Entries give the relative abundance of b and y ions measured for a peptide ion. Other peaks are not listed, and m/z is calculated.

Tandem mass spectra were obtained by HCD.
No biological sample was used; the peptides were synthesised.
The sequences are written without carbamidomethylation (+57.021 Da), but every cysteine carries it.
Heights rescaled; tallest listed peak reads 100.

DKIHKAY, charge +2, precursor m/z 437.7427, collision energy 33
182.081	98	y1
244.129	58	b2
253.118	37	y2
311.687	22	b5++
347.206	38	b6++
357.213	25	b3
380.229	61	y6++
381.213	84	y3
494.272	25	b4
518.272	100	y4
622.367	20	b5
631.356	57	y5
693.404	23	b6

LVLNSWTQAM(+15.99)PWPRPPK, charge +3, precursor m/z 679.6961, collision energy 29
147.113	5	y1
213.160	100	b2
244.166	5	y2
249.163	3	y4++
297.690	1	y5++
326.244	8	b3
341.218	25	y3
439.256	8	y7++
440.287	4	b4
497.319	5	y4
512.773	4	y8++
527.319	3	b5
548.292	5	y9++
594.372	77	y5
612.321	8	y10++
662.845	27	y11++
755.885	19	y12++
780.452	7	y6
799.401	40	y13++
856.422	47	y14++
877.504	99	y7
912.964	91	y15++
942.504	1	b8
962.499	11	y16++
1013.541	3	b9
1024.540	15	y8
1095.577	13	y9
1223.635	8	y10
1324.683	8	y11

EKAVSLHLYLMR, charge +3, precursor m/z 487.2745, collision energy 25
175.119	3	y1
258.145	3	b2
306.159	3	y2
329.182	2	b3
348.199	2	y5++
383.216	6	b7++
416.729	16	y6++
419.243	8	y3
439.758	3	b8++
473.271	5	y7++
516.787	38	y8++
566.321	24	y9++
582.307	31	y4
601.839	100	y10++
628.366	2	b6
665.887	3	y11++
695.391	33	y5
765.425	2	b7
832.450	6	y6
1032.566	3	y8

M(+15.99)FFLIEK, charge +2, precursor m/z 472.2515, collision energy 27
147.113	48	y1
276.155	41	y2
295.111	25	b2
325.200	3	y5++
389.239	47	y3
442.180	26	b3
502.324	52	y4
555.264	13	b4
649.392	100	y5
668.348	4	b5
796.460	35	y6

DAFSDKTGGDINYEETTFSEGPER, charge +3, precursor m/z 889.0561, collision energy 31
175.119	44	y1
187.071	18	b2
334.140	20	b3
401.214	21	y3
421.172	9	b4
458.236	99	y4
536.199	5	b5
587.278	29	y5
611.273	10	b12++
664.294	7	b6
674.310	100	y6
692.804	18	b13++
765.341	18	b7
821.379	86	y7
822.363	32	b8
872.371	6	b16++
879.384	9	b9
922.427	72	y8
994.411	55	b10
1023.474	68	y9
1107.495	20	b11
1152.517	71	y10
1221.538	41	b12
1281.559	41	y11
1384.602	6	b13
1444.623	12	y12
1558.666	5	y13

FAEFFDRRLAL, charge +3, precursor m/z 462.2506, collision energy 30
132.102	2	y1
203.139	2	y2
219.113	8	b2
314.716	20	y5++
348.155	1	b3
445.764	2	y7++
519.298	20	y8++
583.819	61	y9++
619.338	100	y10++
628.425	1	y5

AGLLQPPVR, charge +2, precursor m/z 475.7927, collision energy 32
129.066	1	b2
175.119	4	y1
234.650	3	y4++
242.150	42	b3
355.234	9	b4
371.240	4	y3
468.293	100	y4
483.293	2	b5
596.352	38	y5
709.436	24	y6
822.520	2	y7
879.541	2	y8

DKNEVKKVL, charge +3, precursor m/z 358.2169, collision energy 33
132.102	100	y1
231.170	16	y2
244.129	48	b2
244.184	5	y4++
293.718	55	y5++
358.172	21	b3
359.265	37	y3
415.261	33	y7++
421.740	31	b7++
471.274	23	b8++
479.308	47	y8++
487.215	39	b4
487.360	56	y4
586.283	13	b5
586.429	8	y5
714.378	9	b6
829.514	4	y7
842.473	3	b7